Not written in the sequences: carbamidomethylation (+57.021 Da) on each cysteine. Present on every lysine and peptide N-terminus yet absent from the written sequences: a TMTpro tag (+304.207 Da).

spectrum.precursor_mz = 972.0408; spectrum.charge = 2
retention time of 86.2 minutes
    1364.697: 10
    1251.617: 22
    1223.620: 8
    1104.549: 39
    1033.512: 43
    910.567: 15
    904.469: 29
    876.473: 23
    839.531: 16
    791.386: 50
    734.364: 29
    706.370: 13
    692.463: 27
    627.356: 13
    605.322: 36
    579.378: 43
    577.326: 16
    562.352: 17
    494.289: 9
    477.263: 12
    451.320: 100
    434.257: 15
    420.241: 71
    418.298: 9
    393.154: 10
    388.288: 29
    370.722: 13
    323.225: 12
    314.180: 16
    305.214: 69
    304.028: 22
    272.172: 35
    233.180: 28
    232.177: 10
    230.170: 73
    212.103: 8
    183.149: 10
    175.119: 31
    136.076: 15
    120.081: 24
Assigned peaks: 120.081: F immonium | 305.214: whole tag | 420.241: b1 | 451.320: y1 | 477.263: b2 | 562.352: y2-NH3 | 577.326: a3 | 579.378: y2 | 605.322: b3 | 692.463: y3 | 706.370: a4 | 734.364: b4 | 791.386: b5 | 839.531: y4 | 876.473: a6 | 904.469: b6 | 910.567: y5 | 1033.512: b7 | 1104.549: b8 | 1223.620: a9 | 1251.617: b9 | 1364.697: b10
Best candidate: DGQEGIEAFIQK, 99%
PTMs: only the fixed ones
Elemental formula: C74[13C]14H141N17[15N]4O27
Monoisotopic mass: 1942.0657 Da
Precursor error: +0.7 ppm
Cleavages seen: 11 of 11
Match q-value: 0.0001

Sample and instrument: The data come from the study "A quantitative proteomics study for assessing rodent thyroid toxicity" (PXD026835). The sample material stems from Rattus norvegicus. Cleavage enzyme: trypsin. Peptides were fragmented with HCD and the spectra were recorded on Q Exactive HF.